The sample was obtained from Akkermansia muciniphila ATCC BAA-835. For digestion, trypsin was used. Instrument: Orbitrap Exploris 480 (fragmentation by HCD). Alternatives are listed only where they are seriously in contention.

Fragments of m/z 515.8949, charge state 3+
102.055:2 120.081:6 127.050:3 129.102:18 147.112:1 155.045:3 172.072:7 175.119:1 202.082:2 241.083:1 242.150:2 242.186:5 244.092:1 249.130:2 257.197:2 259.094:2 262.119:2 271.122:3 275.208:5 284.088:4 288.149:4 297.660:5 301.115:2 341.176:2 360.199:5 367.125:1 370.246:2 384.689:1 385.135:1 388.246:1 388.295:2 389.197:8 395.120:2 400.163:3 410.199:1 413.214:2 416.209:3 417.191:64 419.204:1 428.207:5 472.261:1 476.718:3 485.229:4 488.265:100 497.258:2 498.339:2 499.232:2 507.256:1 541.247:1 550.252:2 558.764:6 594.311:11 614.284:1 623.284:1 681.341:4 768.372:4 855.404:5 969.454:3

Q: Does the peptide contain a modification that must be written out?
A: None.

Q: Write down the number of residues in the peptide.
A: 15 amino acid residues.

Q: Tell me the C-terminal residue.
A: R (arginine).

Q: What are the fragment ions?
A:
175.12	y1+ +R
360.20	y4+ +GAG
497.26	y5+ +H
249.13	y5++
594.31	y6+ +P
297.66	y6++
681.34	y7+ +S
341.18	y7++
768.37	y8+ +S
384.69	y8++
855.40	y9+ +S
428.21	y9++
969.45	y10+ +N
485.23	y10++
558.76	y11++ +F
623.28	y12++ +E
172.07	b2+ +GN
301.12	b3+ +E
419.20	y9-H2O++
476.72	y10-NH3++
550.25	y11-NH3++
614.28	y12-H2O++
155.05	b2-NH3+
284.09	b3-NH3+
102.06	immonium E
120.08	immonium F

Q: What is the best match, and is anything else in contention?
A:
* GNEEFNSSSPHGAGR | 0.99

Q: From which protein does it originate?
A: 3'-phosphate/5'-hydroxy nucleic acid ligase (Amuc_0909, B2UQK6), residues 287 to 301.

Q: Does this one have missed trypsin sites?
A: It has none.

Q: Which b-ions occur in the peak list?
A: b2 and b3.

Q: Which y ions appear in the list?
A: y1, y4, y5, y6, y7, y8, y9, y10, y11 and y12.